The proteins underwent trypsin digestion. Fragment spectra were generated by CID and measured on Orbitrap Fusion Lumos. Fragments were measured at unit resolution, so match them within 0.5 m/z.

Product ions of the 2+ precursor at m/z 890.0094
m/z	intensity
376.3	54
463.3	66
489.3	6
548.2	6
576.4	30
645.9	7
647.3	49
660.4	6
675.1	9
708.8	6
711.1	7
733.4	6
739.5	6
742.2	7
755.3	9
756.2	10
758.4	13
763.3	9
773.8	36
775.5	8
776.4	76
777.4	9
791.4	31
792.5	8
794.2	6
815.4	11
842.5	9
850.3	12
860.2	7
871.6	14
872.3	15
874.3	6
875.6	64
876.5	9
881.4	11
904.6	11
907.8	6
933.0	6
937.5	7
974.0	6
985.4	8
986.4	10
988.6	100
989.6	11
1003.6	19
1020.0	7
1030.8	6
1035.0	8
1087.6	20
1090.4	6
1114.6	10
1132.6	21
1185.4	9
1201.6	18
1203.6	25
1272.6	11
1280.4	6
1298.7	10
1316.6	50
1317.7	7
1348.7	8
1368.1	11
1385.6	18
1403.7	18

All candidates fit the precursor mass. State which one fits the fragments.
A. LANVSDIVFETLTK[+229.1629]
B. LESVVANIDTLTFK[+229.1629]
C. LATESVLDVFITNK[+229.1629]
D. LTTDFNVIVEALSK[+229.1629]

Selected: D, LTTDFNVIVEALSK[+229.1629].

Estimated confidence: secure, 99%
Interpreted peaks:
988.6 y7
776.4 y5
463.3 y2
875.6 y6
376.3 y1
1316.6 b12
647.3 y4
791.4 b7
576.4 y3
1203.6 b11
1132.6 b10
1087.6 y8
1003.6 b9
1385.6 b13-H2O
1403.7 b13
758.4 y5-H2O
989.6 y7 13C
904.6 b8
986.4 b9-NH3
1298.7 b12-H2O
1114.6 b10-H2O
876.5 y6 13C
777.4 y5 13C
675.1 y10++
1348.7 y10
792.5 b7 13C
985.4 b9-H2O
1317.7 b12 13C